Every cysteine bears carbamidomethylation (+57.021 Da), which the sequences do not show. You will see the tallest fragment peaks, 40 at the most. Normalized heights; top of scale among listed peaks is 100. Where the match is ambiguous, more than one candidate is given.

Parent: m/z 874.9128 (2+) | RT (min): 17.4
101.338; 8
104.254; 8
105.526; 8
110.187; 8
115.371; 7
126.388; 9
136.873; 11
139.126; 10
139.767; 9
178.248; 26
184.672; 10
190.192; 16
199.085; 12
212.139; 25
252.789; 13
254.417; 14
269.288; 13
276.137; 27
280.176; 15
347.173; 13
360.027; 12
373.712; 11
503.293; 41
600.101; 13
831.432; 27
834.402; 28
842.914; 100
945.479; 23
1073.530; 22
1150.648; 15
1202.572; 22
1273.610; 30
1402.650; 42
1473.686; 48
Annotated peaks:
503.293,y4
831.432,y8
945.479,y9 +N
1073.530,y10 +Q
1202.572,y11 +E
1273.610,y12 +A
1402.650,y13 +E
1473.686,y14 +A
276.137,b2 +M[Oxidation]K
347.173,b3 +A
212.139,b2-CH4SO
842.914,precursor-CH4SO^2
Top candidate: M[Oxidation]KAEAEQNAAADKAER [0.99]
Formula: C69H117N23O28S
Calculated mass: 1747.8159 Da
Precursor mass error: -2.8 ppm
Backbone bonds with an ion: 8 of 15
Protein match: Chaperone protein DnaK (dnaK, A0A2G8I9B2)
Position in protein: 510-525
Protein's organism: Prevotella intermedia
Residues whose order the peaks leave open: M1-K2, A9-D12, K13-R16

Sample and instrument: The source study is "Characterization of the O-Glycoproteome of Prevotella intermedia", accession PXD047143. Organism: Prevotella intermedia ATCC 25611 = DSM 20706. The sample: strain: ATCC 25611. Peptides were produced with trypsin as the protease. Acquisition instrument: Orbitrap Fusion Lumos.